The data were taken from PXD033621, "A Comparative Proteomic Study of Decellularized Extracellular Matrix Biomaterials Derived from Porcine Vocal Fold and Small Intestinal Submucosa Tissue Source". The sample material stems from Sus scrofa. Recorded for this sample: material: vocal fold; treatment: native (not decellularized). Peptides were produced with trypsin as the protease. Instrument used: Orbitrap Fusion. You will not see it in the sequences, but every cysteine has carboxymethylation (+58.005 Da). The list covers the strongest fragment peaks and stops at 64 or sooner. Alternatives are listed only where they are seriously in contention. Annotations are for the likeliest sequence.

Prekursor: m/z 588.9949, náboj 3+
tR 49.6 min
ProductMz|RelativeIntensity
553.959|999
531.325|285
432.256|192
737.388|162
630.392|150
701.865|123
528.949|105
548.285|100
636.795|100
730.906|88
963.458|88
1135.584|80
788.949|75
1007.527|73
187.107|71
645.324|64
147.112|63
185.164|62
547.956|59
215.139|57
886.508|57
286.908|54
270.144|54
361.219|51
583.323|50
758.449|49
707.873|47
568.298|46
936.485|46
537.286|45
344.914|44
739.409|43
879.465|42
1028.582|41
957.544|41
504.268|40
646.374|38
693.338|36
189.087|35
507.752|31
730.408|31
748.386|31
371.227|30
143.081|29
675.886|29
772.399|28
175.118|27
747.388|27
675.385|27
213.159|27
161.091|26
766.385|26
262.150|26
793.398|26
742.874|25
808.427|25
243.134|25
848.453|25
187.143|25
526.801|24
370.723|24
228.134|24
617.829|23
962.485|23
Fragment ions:
143.081  internal-AA
161.091  a2
175.118  y1
187.107  internal-VS
189.087  b2
228.134  internal-VQ
262.150  y2
270.144  b3-H2O
361.219  y3
370.723  y7-H2O²⁺
432.256  y4
504.268  b11²⁺
531.325  y5
568.298  b12²⁺
583.323  y12²⁺
617.829  b13²⁺
630.392  y6
675.385  y14²⁺
675.886  y14²⁺+i
730.408  y15-H2O²⁺
730.906  y15-NH3²⁺
737.388  b7
739.409  y15²⁺
758.449  y7
788.949  y16²⁺
808.427  b8
879.465  b9
886.508  y9
936.485  b10
957.544  y10
1007.527  b11
1028.582  y11
1135.584  b12
Best match: STVQALHAAGAQVVAVSR 0.99
Modified residues: none; Formula: C75H129N25O24; Calculated mass: 1763.9642 Da; Error: -0.8 ppm; Explained intensity: 46%; Bonds covered: 15 of 17; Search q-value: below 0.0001; Observed mass: 1763.963 Da; Order taken from the database: S1-T2, A5-L6